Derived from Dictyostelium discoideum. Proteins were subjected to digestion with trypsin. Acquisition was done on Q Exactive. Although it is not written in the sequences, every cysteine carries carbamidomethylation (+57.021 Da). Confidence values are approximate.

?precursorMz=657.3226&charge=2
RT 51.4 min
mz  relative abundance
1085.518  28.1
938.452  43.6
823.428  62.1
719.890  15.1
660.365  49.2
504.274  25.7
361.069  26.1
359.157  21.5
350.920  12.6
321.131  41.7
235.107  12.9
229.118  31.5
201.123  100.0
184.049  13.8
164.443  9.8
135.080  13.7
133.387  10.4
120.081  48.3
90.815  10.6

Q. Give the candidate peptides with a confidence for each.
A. {"DLFDYGVELSR": 0.99}

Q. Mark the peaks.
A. a2 = 201.12, y7 = 823.43, y6 = 660.37, imm. F = 120.08, y8 = 938.45, b2 = 229.12, y9 = 1085.52, y4 = 504.27